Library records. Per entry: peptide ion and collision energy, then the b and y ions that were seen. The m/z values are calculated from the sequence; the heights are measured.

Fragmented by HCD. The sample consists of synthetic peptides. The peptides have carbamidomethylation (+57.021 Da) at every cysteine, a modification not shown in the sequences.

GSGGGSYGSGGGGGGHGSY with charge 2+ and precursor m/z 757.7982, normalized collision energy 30
145.061 [7] (b2)
182.081 [5] (y1)
202.082 [5] (b3)
259.104 [17] (b4)
269.113 [3] (y2)
316.125 [10] (b5)
326.135 [2] (y3)
403.157 [11] (b6)
403.165 [11] (y10++)
446.681 [1] (y11++)
463.194 [14] (y4)
475.192 [2] (y12++)
520.215 [16] (y5)
556.723 [7] (y13++)
566.221 [10] (b7)
577.237 [11] (y6)
595.234 [6] (b16++)
600.239 [4] (y14++)
623.242 [4] (b8)
623.745 [3] (b17++)
628.750 [5] (y15++)
634.258 [10] (y7)
657.261 [5] (y16++)
667.261 [5] (b18++)
685.771 [13] (y17++)
691.279 [13] (y8)
710.274 [3] (b9)
729.287 [4] (y18++)
748.301 [20] (y9)
767.295 [1] (b10)
805.322 [46] (y10)
824.317 [1] (b11)
881.338 [1] (b12)
892.354 [31] (y11)
938.360 [1] (b13)
949.376 [100] (y12)
995.381 [1] (b14)
1052.403 [1] (b15)
1112.439 [31] (y13)
1189.462 [2] (b16)
1199.471 [13] (y14)
1246.483 [1] (b17)
1256.493 [6] (y15)
1313.514 [2] (y16)
1370.536 [3] (y17)

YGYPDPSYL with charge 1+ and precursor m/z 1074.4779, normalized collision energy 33
221.092 [8] (b2)
295.165 [28] (y2)
382.197 [8] (y3)
384.155 [15] (b3)
479.250 [100] (y4)
481.208 [2] (b4)
594.277 [6] (y5)
596.235 [7] (b5)
691.330 [45] (y6)
780.320 [5] (b7)
854.393 [11] (y7)
943.383 [3] (b8)

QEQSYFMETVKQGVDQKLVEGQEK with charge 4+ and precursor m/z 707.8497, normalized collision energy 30
147.113 [54] (y1)
258.108 [38] (b2)
276.155 [26] (y2)
461.235 [49] (y4)
465.766 [13] (y8++)
529.290 [10] (y14+++)
529.796 [11] (y9++)
587.309 [9] (y10++)
590.278 [67] (y5)
639.009 [11] (y17+++)
665.354 [22] (y12++)
676.323 [18] (b17+++)
682.689 [14] (y18+++)
689.346 [100] (y6)
729.383 [20] (y13++)
731.712 [26] (y19+++)
793.431 [34] (y14++)
802.430 [79] (y7)
842.965 [15] (y15++)
893.489 [21] (y16++)
930.525 [13] (y8)
958.010 [28] (y17++)
1023.530 [28] (y18++)
1173.611 [10] (y10)
1329.701 [12] (y12)